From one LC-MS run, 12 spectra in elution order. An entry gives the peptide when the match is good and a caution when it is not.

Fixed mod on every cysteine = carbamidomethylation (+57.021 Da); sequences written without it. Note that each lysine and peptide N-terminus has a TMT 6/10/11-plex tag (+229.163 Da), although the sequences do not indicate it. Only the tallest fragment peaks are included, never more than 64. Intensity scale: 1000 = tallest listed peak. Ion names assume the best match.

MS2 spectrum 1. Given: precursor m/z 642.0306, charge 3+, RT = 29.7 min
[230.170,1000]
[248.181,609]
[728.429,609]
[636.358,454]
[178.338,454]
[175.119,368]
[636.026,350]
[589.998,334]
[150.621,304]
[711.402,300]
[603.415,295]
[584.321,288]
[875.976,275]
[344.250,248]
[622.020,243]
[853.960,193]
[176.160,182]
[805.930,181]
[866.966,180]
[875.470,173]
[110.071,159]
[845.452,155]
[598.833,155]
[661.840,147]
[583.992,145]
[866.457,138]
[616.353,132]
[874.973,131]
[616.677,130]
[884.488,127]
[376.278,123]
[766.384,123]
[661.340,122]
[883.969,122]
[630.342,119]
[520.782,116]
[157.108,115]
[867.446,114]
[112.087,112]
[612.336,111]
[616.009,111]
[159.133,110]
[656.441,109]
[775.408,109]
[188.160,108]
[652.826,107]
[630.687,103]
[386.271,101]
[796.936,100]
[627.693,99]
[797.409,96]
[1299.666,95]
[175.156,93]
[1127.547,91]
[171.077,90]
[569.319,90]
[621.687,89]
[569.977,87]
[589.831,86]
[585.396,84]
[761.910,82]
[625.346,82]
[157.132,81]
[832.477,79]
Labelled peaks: nothing assigned
Sequences that fit: no reliable match

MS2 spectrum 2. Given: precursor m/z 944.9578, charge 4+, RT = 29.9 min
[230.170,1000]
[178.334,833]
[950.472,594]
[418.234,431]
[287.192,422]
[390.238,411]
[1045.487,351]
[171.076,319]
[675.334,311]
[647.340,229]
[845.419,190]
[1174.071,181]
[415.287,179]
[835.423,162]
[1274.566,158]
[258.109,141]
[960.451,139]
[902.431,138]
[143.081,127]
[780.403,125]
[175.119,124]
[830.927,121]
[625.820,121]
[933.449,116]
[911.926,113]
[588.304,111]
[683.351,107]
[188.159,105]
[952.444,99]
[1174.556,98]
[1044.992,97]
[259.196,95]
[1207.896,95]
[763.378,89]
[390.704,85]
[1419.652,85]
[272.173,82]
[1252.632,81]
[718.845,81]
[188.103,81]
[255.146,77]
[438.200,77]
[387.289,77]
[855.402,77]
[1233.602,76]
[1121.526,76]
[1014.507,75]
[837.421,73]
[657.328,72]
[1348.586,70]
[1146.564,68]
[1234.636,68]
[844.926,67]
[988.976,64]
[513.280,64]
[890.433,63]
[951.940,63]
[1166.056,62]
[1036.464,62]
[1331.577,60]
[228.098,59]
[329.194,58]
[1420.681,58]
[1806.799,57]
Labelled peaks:
- 175.119: y1+
- 272.173: y2+
- 329.194: y3+
- 513.280: y5+
- 683.351: y7+
- 780.403: y8+
- 390.704: y8++
- 837.421: y9+
- 950.472: y10+
- 625.820: y13++
- 718.845: y15++
- 1044.992: y22++
- 287.192: b1+
- 418.234: b2+
- 588.304: b4+
- 675.334: b5+
- 902.431: b8+
- 1274.566: b12+
- 1331.577: b13+
- 844.926: b14++
- 255.146: y2-NH3+
- 763.378: y8-NH3+
- 933.449: y10-NH3+
- 1146.564: y12-NH3+
- 1233.602: y13-NH3+
- 1419.652: y15-NH3+
- 657.328: b5-H2O+
- 259.196: a1+
- 390.238: a2+
- 647.340: a5+
- 143.081: int(P[+15.9949]G-CO)
- 171.076: int(P[+15.9949]G)
- 228.098: int(P[+15.9949]GG)
- 258.109: int(P[+15.9949]GS)
- 415.287: int(GK)
- 438.200: int(P[+15.9949]GP[+15.9949]PG)
- 230.170: whole tag
Sequences that fit:
- GMP[+15.9949]GSP[+15.9949]GGP[+15.9949]GSDGKP[+15.9949]GP[+15.9949]PGSQGESGRP[+15.9949]GPP[+15.9949]GPSGPR | likely

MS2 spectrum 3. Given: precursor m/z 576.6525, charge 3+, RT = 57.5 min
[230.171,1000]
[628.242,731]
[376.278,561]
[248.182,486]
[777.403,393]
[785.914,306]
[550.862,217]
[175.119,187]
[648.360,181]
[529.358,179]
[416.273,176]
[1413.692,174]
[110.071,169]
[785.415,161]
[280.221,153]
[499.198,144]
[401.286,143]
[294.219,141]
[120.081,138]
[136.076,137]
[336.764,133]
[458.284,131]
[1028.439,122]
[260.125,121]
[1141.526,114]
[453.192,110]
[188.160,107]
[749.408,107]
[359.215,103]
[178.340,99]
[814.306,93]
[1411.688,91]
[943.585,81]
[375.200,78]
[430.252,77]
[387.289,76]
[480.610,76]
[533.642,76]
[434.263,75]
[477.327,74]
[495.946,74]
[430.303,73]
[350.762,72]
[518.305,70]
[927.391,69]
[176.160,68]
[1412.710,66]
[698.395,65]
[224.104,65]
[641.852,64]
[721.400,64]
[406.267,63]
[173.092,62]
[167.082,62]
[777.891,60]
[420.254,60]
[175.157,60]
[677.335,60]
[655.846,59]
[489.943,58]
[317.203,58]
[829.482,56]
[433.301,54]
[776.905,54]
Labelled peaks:
- 628.242: y5+
- 814.306: y7+
- 927.391: y8+
- 1028.439: y9+
- 1141.526: y10+
- 294.219: b1++
- 350.762: b2++
- 401.286: b3++
- 550.862: b6++
- 230.171: whole tag
Sequences that fit:
- KITIADCGQLE, carrying a sodium ion in place of a proton (+21.982 Da) at an undetermined site | very likely

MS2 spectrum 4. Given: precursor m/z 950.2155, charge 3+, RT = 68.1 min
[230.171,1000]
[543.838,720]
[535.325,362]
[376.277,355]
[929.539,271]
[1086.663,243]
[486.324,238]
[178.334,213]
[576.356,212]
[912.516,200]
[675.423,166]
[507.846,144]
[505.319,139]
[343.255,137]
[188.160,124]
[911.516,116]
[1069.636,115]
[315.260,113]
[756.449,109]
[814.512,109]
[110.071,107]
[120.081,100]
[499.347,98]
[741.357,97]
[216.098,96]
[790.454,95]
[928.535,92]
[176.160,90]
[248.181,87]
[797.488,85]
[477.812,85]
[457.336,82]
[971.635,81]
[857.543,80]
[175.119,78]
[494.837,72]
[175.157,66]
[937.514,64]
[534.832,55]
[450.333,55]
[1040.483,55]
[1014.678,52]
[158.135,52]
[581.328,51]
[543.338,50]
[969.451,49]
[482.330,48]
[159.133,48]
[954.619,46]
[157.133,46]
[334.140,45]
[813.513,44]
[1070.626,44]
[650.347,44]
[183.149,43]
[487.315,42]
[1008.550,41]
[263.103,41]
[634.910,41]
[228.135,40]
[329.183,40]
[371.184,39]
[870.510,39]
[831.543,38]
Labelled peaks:
- 376.277: y1+
- 505.319: y2+
- 576.356: y3+
- 675.423: y4+
- 790.454: y5+
- 937.514: y6+
- 1008.550: y7+
- 343.255: b1+
- 499.347: b2+
- 971.635: b4+
- 486.324: b4++
- 1086.663: b5+
- 543.838: b5++
- 756.449: b9++
- 487.315: y2-H2O+
- 482.330: b2-NH3+
- 954.619: b4-NH3+
- 477.812: b4-NH3++
- 1069.636: b5-NH3+
- 534.832: b5-H2O++
- 535.325: b5-NH3++
- 315.260: a1+
- 216.098: int(TN)
- 228.135: int(NL)
- 263.103: int(FD)
- 329.183: int(LTN)
- 334.140: int(AFD)
- 120.081: imm F
- 230.171: whole tag
Sequences that fit:
- LRKDDPLTNLNTAFDVAEK selected as M+1 | near certain
Monoisotopic mass: 2846.6110 Da | Bond coverage: 12 of 18

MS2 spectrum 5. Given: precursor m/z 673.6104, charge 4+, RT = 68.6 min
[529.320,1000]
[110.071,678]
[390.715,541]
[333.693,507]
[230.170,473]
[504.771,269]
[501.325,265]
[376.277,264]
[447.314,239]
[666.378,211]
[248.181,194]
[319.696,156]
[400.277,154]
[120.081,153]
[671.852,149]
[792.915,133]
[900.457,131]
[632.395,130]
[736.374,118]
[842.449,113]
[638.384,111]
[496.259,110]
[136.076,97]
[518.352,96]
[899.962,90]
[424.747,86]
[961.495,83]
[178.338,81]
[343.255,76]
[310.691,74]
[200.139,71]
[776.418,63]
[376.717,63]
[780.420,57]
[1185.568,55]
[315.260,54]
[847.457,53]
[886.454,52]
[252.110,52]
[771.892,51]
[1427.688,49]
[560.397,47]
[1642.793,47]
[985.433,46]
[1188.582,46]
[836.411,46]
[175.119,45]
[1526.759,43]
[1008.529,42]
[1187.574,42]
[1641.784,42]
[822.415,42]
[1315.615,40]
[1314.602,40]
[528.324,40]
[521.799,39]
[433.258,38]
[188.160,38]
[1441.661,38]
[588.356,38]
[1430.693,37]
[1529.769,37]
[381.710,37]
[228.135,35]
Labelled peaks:
- 376.277: y1+
- 447.314: y2+
- 518.352: y3+
- 632.395: y4+
- 736.374: y11++
- 792.915: y12++
- 842.449: y13++
- 899.962: y14++
- 343.255: b1+
- 400.277: b2+
- 529.320: b3+
- 666.378: b4+
- 333.693: b4++
- 780.420: b5+
- 390.715: b5++
- 1008.529: b7+
- 504.771: b7++
- 771.892: b12++
- 836.411: b13++
- 381.710: b5-H2O++
- 496.259: b7-NH3++
- 315.260: a1+
- 501.325: a3+
- 638.384: a4+
- 200.139: int(NI-CO)
- 228.135: int(NI)
- 252.110: int(HN)
- 110.071: imm H
- 120.081: imm F
- 230.170: whole tag
- 900.457: y14++ iso1
Sequences that fit:
- LGEHNIDVLEGNEQFINAAK, carrying a sodium ion in place of a proton (+21.982 Da) at an undetermined site | very likely

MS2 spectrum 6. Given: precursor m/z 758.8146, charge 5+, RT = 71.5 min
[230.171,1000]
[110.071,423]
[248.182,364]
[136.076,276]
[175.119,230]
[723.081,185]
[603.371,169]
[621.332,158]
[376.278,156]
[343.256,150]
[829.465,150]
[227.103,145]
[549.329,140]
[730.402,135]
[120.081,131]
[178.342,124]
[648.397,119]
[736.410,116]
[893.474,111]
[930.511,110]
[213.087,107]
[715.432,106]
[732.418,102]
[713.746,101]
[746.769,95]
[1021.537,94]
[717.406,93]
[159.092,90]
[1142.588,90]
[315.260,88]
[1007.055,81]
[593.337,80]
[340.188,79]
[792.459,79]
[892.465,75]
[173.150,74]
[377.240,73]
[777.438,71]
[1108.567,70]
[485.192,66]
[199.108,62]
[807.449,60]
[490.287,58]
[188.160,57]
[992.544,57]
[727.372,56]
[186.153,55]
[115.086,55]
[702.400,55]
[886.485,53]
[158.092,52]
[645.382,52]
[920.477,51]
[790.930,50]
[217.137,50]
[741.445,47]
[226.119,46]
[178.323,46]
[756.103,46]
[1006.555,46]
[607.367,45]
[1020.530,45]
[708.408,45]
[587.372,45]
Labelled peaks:
- 175.119: y1+
- 490.287: y4+
- 603.371: y5+
- 732.418: y6+
- 829.465: y7+
- 930.511: y8+
- 1142.588: y10+
- 343.256: b1+
- 607.367: b3+
- 736.410: b4+
- 807.449: b5+
- 1108.567: b7+
- 790.930: b9++
- 723.081: b12+++
- 756.103: b13+++
- 158.092: y1-NH3+
- 315.260: a1+
- 340.188: int(PEI)
- 587.372: int(KTQ)
- 702.400: int(DKTQ)
- 110.071: imm H
- 136.076: imm Y
- 159.092: imm W
- 230.171: whole tag
Sequences that fit:
- LYTEAWDKDKTQVHIMPDTPEIMLAR selected as M+1 | near certain
Monoisotopic mass: 3788.0250 Da | Bond coverage: 15 of 25

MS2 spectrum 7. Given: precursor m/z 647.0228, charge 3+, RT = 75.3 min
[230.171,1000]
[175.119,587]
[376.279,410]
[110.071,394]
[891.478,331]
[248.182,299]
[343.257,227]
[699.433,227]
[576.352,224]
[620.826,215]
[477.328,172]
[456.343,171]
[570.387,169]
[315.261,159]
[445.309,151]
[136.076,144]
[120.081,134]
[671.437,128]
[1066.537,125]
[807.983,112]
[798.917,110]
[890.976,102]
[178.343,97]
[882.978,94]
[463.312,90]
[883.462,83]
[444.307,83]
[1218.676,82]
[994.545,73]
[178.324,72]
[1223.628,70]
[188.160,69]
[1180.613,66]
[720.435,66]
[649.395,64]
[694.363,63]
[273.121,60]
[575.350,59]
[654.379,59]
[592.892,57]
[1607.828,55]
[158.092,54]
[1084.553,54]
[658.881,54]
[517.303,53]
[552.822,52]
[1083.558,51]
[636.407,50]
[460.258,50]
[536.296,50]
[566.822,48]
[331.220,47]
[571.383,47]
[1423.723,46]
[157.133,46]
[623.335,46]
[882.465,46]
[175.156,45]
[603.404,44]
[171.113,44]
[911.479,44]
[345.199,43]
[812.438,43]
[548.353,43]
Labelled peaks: nothing assigned
Sequences that fit: unknown

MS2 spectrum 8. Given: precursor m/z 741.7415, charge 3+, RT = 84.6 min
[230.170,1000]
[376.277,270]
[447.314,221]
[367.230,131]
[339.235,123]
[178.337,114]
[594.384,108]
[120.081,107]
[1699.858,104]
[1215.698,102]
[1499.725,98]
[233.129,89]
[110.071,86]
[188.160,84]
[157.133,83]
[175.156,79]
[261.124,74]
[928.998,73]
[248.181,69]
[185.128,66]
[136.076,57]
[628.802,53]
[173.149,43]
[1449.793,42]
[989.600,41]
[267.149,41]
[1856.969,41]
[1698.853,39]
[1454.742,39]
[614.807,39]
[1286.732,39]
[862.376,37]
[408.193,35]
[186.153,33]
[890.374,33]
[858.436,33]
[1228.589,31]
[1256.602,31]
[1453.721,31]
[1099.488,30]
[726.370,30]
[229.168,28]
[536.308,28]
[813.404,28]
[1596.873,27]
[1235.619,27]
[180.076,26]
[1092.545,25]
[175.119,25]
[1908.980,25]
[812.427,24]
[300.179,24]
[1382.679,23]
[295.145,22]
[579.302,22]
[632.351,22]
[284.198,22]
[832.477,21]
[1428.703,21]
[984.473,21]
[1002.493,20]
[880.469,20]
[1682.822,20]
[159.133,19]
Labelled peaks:
- 376.277: y1+
- 447.314: y2+
- 594.384: y3+
- 1215.698: y8+
- 1286.732: y9+
- 1449.793: y10+
- 1596.873: y11+
- 880.469: y12++
- 928.998: y13++
- 367.230: b1+
- 1256.602: b8+
- 628.802: b8++
- 339.235: a1+
- 408.193: int(PYF)
- 110.071: imm H
- 120.081: imm F
- 136.076: imm Y
- 230.170: whole tag
Sequences that fit:
- HPYFYAPELLFFAK with a sodium ion in place of a proton (+21.982 Da) (unlocalised) | very likely

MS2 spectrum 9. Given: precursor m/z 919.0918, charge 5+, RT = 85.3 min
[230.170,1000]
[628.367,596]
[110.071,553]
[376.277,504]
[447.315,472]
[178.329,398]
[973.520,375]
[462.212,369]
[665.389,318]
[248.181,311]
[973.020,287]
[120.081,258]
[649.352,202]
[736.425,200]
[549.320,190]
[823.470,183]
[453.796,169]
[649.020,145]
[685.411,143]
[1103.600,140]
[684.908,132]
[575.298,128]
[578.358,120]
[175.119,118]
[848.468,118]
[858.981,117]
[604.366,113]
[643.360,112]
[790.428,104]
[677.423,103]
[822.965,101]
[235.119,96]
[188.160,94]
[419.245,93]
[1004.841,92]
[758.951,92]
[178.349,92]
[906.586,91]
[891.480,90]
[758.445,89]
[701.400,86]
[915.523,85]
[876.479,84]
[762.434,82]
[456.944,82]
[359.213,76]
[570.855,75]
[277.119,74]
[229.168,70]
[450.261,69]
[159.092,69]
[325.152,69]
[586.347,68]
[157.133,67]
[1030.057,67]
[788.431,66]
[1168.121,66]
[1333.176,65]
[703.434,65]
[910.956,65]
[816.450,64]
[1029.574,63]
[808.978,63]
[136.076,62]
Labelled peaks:
- 376.277: y1+
- 447.315: y2+
- 578.358: y3+
- 665.389: y4+
- 736.425: y5+
- 643.360: y16+++
- 450.261: b2+
- 549.320: b3+
- 906.586: b4+
- 453.796: b4++
- 570.855: b6++
- 628.367: b7++
- 419.245: b7+++
- 684.908: b8++
- 456.944: b8+++
- 758.445: b9++
- 822.965: b10++
- 973.520: b13++
- 649.352: b13+++
- 1030.057: b14++
- 1103.600: b15++
- 1168.121: b16++
- 235.119: int(PH)
- 277.119: int(FE)
- 110.071: imm H
- 120.081: imm F
- 136.076: imm Y
- 230.170: whole tag
- 685.411: b8++ iso1
- 758.951: b9++ iso1
- 823.470: b10++ iso1
Sequences that fit:
- YGVKPHDIFEAN[+0.9840]DLFENTNHTQVQSTLLALASMAK | toss-up
- YGVKPHDIFEANDLFENTNHTQVQSTLLALASMAK selected as M+1 | long shot
- YGVKPHDIFEANDLFENTN[+0.9840]HTQVQSTLLALASMAK | long shot
- YGVKPHDIFEANDLFEN[+0.9840]TNHTQVQSTLLALASMAK | long shot

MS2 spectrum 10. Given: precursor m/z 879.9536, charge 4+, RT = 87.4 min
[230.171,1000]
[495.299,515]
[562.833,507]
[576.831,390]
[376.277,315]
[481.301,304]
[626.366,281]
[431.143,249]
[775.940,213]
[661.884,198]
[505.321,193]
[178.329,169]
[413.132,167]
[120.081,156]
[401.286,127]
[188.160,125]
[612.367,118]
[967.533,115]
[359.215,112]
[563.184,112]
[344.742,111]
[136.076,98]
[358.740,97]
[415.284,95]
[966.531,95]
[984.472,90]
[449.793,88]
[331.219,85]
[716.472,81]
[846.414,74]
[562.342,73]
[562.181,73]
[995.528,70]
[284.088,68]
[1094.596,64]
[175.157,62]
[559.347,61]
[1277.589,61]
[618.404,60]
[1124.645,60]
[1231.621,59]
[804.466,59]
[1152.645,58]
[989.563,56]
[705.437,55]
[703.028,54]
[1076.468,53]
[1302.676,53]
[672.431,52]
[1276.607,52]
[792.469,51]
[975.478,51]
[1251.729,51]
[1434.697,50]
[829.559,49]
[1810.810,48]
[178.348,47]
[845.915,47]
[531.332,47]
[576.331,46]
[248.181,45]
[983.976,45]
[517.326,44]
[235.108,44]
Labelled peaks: nothing assigned
Sequences that fit: unassigned

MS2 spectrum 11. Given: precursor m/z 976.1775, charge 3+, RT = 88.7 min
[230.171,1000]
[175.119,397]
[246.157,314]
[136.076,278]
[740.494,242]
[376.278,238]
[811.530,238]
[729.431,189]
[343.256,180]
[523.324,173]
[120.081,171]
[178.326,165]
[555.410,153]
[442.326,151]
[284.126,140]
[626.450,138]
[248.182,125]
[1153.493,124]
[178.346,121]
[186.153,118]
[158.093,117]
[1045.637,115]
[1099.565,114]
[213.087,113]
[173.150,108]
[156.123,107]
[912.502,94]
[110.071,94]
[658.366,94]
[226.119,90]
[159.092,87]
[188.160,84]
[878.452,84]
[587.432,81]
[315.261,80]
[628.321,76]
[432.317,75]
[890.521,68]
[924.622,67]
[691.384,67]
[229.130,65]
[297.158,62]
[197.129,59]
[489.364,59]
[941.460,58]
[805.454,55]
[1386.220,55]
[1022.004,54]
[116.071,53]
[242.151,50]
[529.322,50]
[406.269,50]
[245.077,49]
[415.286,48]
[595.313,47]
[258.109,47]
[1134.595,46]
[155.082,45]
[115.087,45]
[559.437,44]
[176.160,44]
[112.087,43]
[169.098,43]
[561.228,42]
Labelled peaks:
- 175.119: y1+
- 246.157: y2+
- 729.431: y6+
- 941.460: y16++
- 587.432: b1+
- 415.286: b3++
- 1045.637: b5+
- 523.324: b5++
- 1099.565: b15++
- 158.093: y1-NH3+
- 229.130: y2-NH3+
- 559.437: a1+
- 112.087: imm R-NH3
- 230.171: whole tag
Sequences that fit:
- KLETDISQIQGEMEDIIQEAR plus a sodium ion in place of a proton (+21.982 Da), site not determined | toss-up

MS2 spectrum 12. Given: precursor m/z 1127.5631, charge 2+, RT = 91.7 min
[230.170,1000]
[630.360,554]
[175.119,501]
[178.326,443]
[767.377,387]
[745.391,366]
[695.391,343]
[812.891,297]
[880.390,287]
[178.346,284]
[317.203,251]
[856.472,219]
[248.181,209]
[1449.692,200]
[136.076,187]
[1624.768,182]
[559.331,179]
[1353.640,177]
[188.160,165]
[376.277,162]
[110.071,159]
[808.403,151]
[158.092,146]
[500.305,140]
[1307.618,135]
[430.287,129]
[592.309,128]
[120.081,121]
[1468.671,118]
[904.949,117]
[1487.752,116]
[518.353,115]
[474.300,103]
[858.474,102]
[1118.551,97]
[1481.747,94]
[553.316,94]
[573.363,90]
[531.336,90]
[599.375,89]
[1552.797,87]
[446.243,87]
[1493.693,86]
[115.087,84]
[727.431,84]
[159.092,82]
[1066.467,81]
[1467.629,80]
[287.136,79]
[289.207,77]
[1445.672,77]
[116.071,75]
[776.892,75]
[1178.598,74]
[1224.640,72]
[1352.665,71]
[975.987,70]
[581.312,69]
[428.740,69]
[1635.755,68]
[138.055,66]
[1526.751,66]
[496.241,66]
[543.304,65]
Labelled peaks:
- 175.119: y1+
- 446.243: y4+
- 767.377: y7+
- 812.891: y14++
- 317.203: b1+
- 430.287: b2+
- 559.331: b3+
- 630.360: b4+
- 745.391: b5+
- 858.474: b6+
- 1487.752: b11+
- 1624.768: b12+
- 158.092: y1-NH3+
- 287.136: y2-NH3+
- 289.207: a1+
- 531.336: a3+
- 1118.551: p-H2O++
- 230.170: whole tag
Sequences that fit:
- SLEADLMQLQEDLAAAER + a sodium ion in place of a proton (+21.982 Da) (site open) | very likely

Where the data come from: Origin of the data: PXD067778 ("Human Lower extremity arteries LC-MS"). Source species: Homo sapiens. Cleaved with trypsin. Measured on TripleTOF 5600 (HCD).